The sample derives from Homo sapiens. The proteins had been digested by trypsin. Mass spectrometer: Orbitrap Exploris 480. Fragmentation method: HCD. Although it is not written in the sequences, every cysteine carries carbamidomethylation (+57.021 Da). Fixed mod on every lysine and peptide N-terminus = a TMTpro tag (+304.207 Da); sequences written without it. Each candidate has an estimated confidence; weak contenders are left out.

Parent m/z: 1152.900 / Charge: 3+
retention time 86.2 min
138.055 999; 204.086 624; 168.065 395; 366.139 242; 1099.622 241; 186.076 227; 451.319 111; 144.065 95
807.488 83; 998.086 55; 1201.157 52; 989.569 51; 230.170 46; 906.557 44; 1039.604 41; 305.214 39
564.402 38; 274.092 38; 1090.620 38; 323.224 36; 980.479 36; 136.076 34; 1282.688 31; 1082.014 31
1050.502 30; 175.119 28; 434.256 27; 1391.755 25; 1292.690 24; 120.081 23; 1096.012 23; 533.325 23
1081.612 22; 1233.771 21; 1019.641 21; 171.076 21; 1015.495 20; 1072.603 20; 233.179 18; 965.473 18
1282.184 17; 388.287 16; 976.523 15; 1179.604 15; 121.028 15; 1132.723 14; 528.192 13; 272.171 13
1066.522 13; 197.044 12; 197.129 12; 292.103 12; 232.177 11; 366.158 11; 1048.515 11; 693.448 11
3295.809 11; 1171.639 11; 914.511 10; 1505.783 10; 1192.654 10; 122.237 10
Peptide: EVNDTLLVNELK, glycosylated (about 1461 Da of glycan, composition uncertain), taking the precursor as the M+1 isotope peak
Estimated probability: 90%
Next best: nothing close
Neutral mass: 3455.678 Da
Annotation: 451.319 y1 | 564.402 y2 | 693.448 y3 | 807.488 y4 | 906.557 y5 | 1019.641 y6 | 1132.723 y7 | 1233.771 y8 | 434.256 b1 | 533.325 b2 | 976.523 b6 | 138.055 HexNAc fragment oxonium | 144.065 HexNAc fragment oxonium | 168.065 HexNAc-2H2O oxonium | 186.076 HexNAc-H2O oxonium | 204.086 HexNAc oxonium | 366.139 HexHexNAc oxonium | 528.192 Hex2HexNAc oxonium | 998.086 Y0++ | 1099.622 Y1++ | 1201.157 Y2++ | 1282.184 Y3++ | 305.214 cleaved tag | 1282.688 Y3++ isotope